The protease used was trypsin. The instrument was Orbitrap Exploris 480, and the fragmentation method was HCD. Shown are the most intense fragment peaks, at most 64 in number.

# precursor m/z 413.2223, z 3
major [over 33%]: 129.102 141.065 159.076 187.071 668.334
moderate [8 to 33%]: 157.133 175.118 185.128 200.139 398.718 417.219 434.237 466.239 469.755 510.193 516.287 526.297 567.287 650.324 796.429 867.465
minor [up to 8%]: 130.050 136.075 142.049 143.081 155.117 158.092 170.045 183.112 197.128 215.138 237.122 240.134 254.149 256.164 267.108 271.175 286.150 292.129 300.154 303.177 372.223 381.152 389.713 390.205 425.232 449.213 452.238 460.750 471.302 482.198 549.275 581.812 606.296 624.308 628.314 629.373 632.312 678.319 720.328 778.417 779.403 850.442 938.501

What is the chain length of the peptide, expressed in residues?
It has 11 residues.

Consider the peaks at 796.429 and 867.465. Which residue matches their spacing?
That is a gap of 71.036, so it matches alanine (A) (residue mass 71.037).

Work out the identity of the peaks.
y1 +R	175.118
y2 +Q	303.177
y3 +Y	466.239
y4 +T	567.287
y5 +T	668.334
y6 +K	796.429
y6^2+	398.718
y7 +A	867.465
y7^2+	434.237
y8 +A	938.501
y8^2+	469.755
y9^2+ +L	526.297
b2 +GE	187.071
b3 +L	300.154
y1-17	158.092
y2-17	286.150
y3-17	449.213
y4-18	549.275
y5-18	650.324
y6-18	778.417
y6-17	779.403
y6-18^2+	389.713
y6-17^2+	390.205
y7-17	850.442
y7-18^2+	425.232
y8-18^2+	460.750
y10-18^2+	581.812
a2	159.076
int AA	143.081
int LA-28	157.133
int LA	185.128
int AK	200.139
int LAA	256.164
int AAK	271.175
int YQ	292.129
int AAKT	372.223
immonium Y	136.075

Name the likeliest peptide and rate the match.
GELAAKTTYQR
Est. probability: 99%
Competing matches: none

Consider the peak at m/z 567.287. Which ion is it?
The annotation at m/z 567.287 is y4, which stands for the last 4 residues (TYQR), charge 1+.